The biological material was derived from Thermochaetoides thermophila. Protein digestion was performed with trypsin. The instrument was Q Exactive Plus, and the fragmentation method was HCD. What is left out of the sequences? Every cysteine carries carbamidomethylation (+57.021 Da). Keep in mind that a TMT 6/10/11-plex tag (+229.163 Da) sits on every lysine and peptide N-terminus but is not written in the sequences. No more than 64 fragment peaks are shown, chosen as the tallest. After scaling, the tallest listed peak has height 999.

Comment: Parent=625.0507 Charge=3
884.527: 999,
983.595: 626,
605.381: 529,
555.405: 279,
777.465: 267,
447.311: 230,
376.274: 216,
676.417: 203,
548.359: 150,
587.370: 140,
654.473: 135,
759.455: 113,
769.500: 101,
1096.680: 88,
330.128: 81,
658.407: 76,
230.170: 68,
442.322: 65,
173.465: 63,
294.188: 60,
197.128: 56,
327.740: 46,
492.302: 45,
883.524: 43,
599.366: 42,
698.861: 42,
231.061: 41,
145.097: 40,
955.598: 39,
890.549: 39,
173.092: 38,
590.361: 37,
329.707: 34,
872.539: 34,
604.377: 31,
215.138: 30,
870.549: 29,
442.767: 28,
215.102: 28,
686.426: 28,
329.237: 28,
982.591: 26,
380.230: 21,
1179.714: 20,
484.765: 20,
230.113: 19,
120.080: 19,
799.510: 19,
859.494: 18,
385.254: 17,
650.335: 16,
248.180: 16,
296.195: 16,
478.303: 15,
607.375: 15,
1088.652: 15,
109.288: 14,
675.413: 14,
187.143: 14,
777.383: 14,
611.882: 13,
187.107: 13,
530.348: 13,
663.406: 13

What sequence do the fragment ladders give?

Precursor record: m/z 625.0507 | charge 3+ | neutral mass 1872.130 Da.

Stepping through the y ions from the C-terminus, beginning from water plus a proton (19.018):
y1 376.274: +357.256 = K(+229.16)
y2 447.311: +71.037 = A
y3 548.359: +101.048 = T
y4 605.381: +57.022 = G
y5 676.417: +71.036 = A
y6 777.465: +101.048 = T
y7 890.549: +113.084 = L/I
Subtracting the last y ion from MH+: 982.59 = residues left unassigned

With a proton (1.007) as the starting point, the b ladder from the N-terminus reads:
b1 329.237: +328.230 = V with the terminal +229.16
b2 442.322: +113.085 = L/I
b3 555.405: +113.083 = L/I
b4 654.473: +99.068 = V
b5 769.500: +115.027 = D
b6 884.527: +115.027 = D
b7 983.595: +99.068 = V
b8 1096.680: +113.085 = L/I

The peptide in the match is VLIVDDVITAGTAK, at 1872.134 Da by calculation. The masses do not tell L from I, so that choice is not read from the ladders.

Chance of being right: 99%
Identified fragments: y_1 (376.274) | y_2 (447.311) | y_3 (548.359) | y_4 (605.381) | y_5 (676.417) | y_6 (777.465) | y_7 (890.549) | b_1 (329.237) | b_2 (442.322) | b_3 (555.405) | b_4 (654.473) | b_5 (769.500) | b_6 (884.527) | b_7 (983.595) | b_8 (1096.680) | y_3-H2O (530.348) | y_4-H2O (587.370) | y_4-H2O(2+) (294.188) | y_5-H2O (658.407) | y_5-H2O(2+) (329.707) | y_6-H2O (759.455) | y_6-H2O(2+) (380.230) | y_7-H2O (872.539) | b_9-H2O (1179.714) | a_7 (955.598) | int(TA-CO) (145.097) | int(TA) (173.092) | int(VD-CO) (187.107) | int(IT-CO) (187.143) | int(IT-H2O) (197.128) | int(VD) (215.102) | int(IT) (215.138) | int(TAG) (230.113) | int(DD) (231.061) | int(VDD) (330.128) | whole tag (230.170)